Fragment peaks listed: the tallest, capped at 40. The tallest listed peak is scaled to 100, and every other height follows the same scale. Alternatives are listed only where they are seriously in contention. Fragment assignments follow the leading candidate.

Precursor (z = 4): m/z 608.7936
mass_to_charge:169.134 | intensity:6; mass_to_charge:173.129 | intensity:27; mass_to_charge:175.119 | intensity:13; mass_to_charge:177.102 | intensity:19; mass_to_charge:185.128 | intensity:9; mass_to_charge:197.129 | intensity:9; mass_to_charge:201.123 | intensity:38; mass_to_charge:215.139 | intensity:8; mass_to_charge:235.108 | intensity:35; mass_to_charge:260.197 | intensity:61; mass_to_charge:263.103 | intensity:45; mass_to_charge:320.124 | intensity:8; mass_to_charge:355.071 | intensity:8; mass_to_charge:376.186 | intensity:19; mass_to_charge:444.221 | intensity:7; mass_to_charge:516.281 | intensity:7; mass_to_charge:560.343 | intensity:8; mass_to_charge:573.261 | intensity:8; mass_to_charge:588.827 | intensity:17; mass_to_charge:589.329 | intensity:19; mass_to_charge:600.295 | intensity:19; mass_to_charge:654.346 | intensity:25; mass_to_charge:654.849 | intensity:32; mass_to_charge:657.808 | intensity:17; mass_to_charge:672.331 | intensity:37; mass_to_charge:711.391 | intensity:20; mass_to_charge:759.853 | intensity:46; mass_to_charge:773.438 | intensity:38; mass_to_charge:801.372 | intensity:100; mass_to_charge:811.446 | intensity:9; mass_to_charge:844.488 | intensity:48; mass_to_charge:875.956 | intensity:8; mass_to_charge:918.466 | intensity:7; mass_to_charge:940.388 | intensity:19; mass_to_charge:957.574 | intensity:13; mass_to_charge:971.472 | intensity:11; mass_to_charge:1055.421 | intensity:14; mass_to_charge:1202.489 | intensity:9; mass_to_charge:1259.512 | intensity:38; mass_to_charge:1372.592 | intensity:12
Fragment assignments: y2 (260.197), y9²⁺ (600.295), y10²⁺ (657.808), y12²⁺ (759.853), b6 (672.331), b7 (801.372), b9 (971.472), a2 (201.123), GFD internal (320.124), RTGE internal (444.221)
Assignment: DIRTGEELGFDYGDRFWDIK
Certainty: probable, 90%
Monoisotopic mass: 2431.1444 Da
Error: +0.4 ppm
Backbone bonds with an ion: 7 of 19
From protein: Histone-lysine N-methyltransferase EHMT2 (Ehmt2, Q9Z148)
Stretches of unproven order: D1-E6, Y12-D18, I19-K20

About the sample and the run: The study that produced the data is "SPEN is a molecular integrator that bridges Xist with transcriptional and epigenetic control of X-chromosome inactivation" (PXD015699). Sample from Mus musculus. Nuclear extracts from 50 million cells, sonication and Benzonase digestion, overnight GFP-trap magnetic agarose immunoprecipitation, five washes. For digestion, trypsin was used. Which instrument and fragmentation? Q Exactive HF-X and HCD.